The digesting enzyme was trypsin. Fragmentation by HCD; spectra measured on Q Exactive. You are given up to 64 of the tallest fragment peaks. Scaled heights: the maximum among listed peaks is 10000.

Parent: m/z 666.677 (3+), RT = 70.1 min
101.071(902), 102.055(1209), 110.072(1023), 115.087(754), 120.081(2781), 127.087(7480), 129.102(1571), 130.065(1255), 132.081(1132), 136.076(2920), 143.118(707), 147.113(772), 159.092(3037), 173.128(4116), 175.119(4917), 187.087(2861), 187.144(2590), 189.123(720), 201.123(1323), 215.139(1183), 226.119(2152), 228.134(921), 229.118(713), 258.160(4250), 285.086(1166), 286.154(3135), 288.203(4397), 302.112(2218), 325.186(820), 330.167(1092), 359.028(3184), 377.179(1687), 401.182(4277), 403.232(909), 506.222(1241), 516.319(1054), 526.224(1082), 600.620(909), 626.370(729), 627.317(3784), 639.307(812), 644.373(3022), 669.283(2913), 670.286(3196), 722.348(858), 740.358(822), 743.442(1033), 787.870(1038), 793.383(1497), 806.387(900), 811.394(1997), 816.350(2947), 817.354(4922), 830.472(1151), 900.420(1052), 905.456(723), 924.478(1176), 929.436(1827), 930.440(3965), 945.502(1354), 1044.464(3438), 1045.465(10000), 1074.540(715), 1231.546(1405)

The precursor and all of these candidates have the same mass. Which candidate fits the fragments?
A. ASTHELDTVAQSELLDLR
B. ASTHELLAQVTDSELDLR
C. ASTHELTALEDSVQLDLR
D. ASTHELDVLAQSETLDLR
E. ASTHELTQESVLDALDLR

C
Count of matched b and y ions: 6 for A, 6 for B, 14 for C, 6 for D and 7 for E.

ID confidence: 0.99
Interpreted peaks:
Q immonium	101.071
E immonium	102.055
H immonium	110.072
y1	175.119
y2	288.203
y3	403.232
y4	516.319
b5	526.224
y5-H2O	626.370
b6	639.307
y5	644.373
b7-H2O	722.348
b7	740.358
y6	743.442
b8-H2O	793.383
b8	811.394
y7	830.472
b9	924.478
y8	945.502
y9	1074.540